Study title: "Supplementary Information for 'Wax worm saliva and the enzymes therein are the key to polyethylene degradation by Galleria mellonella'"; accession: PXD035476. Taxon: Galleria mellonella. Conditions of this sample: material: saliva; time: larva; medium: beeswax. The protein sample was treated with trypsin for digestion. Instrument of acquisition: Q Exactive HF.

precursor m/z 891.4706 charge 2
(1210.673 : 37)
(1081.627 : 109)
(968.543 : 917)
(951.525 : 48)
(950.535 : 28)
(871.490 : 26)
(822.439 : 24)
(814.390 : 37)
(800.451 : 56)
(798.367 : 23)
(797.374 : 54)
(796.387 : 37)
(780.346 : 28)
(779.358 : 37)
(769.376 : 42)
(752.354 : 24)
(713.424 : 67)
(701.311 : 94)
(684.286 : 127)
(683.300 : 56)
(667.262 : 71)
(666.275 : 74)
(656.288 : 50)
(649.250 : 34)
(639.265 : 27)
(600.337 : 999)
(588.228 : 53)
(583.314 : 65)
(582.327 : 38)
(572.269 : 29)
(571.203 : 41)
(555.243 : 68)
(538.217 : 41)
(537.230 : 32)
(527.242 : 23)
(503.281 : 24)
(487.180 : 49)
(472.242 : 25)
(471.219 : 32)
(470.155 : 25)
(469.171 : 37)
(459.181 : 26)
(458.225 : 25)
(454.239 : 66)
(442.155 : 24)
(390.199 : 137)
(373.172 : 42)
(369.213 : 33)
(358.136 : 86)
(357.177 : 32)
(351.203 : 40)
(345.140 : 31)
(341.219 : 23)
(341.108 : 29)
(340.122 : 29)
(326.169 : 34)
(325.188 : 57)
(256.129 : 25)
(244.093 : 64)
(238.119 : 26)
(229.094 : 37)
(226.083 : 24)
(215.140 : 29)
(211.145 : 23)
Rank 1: LTENNEIPASIPINEK
Chance of being right: 0.99
Lower-ranked matches: -
Molecular formula: C77H128N20O28
Theoretical neutral mass: 1780.9207 Da
Precursor error: +3.3 ppm
Matched intensity: 80%
Backbone bonds with an ion: 11 of 15
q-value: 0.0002
Annotation:
m/z 390.20: y3 +NEK
m/z 503.28: y4 +I
m/z 600.34: y5 +P
m/z 713.42: y6 +I
m/z 800.45: y7 +S
m/z 871.49: y8 +A
m/z 968.54: y9 +P
m/z 1081.63: y10 +I
m/z 1210.67: y11 +E
m/z 215.14: b2 +LT
m/z 458.23: b4 +EN
m/z 572.27: b5 +N
m/z 701.31: b6 +E
m/z 814.39: b7 +I
m/z 373.17: y3-NH3
m/z 582.33: y5-H2O
m/z 583.31: y5-NH3
m/z 950.54: y9-H2O
m/z 951.53: y9-NH3
m/z 326.17: b3-H2O
m/z 555.24: b5-NH3
m/z 683.30: b6-H2O
m/z 684.29: b6-NH3
m/z 796.39: b7-H2O
m/z 797.37: b7-NH3
m/z 211.15: int(IP)
m/z 226.08: int(EN-H2O)
m/z 229.09: int(NN)
m/z 238.12: int(PAS-H2O)
m/z 244.09: int(EN)
m/z 256.13: int(PAS)
m/z 325.19: int(PIN)
m/z 345.14: int(TEN)
m/z 357.18: int(NEI)
m/z 358.14: int(ENN)
m/z 369.21: int(IPAS)
m/z 459.18: int(TENN)
m/z 471.22: int(NNEI)
m/z 487.18: int(ENNE)